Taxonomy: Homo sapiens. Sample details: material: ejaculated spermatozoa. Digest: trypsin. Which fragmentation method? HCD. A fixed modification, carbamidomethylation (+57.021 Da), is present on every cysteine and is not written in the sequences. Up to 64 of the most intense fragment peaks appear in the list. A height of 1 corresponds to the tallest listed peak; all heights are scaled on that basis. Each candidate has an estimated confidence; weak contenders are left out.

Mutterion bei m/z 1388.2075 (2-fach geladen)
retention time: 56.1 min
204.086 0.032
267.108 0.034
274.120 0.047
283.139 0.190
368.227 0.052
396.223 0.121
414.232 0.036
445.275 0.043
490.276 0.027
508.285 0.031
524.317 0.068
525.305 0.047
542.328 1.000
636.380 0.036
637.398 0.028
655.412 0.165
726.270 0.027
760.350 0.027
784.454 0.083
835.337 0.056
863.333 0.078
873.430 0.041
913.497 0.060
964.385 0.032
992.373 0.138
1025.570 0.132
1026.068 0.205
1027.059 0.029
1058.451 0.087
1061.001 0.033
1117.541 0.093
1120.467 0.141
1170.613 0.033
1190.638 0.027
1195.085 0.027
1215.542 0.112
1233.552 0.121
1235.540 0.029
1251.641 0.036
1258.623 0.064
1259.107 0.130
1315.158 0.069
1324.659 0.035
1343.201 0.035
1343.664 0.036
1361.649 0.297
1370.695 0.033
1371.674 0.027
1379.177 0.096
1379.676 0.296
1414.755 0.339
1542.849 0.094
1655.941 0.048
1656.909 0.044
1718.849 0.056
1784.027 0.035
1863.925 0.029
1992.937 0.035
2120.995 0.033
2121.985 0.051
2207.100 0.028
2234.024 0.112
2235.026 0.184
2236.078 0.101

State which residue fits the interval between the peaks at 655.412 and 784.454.
For a gap of 129.042, the match is glutamate (E), with residue mass 129.043.

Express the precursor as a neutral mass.
Computed: 2774.400 Da. Method: (m/z − 1.00728) × 2.

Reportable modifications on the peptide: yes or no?
None to report.

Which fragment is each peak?
267.108 is internal-HE; 274.120 is b2; 283.139 is internal-PGQ; 396.223 is internal-LPGQ; 445.275 is y4; 508.285 is internal-HEKL; 525.305 is y5-NH3; 542.328 is y5; 655.412 is y6; 726.270 is b6; 760.350 is internal-PQYLEE; 784.454 is y7; 835.337 is a7; 863.333 is b7; 913.497 is y8; 964.385 is a8; 992.373 is b8; 1025.570 is y17++; 1026.068 is y17++ isotope; 1061.001 is b17++; 1117.541 is b18++; 1120.467 is b9; 1215.542 is b10-H2O; 1233.552 is b10; 1251.641 is y21++; 1258.623 is b21++; 1315.158 is b22++; 1361.649 is b11; 1379.676 is precursor-NH3++; 1414.755 is y12; 1542.849 is y13; 1655.941 is y14; 1784.027 is y15; 2120.995 is b17; 2121.985 is b17 isotope

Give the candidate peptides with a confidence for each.
LCYSSDHEKLKPQYLEELPGQLK
Conf.: near certain
Also possible: -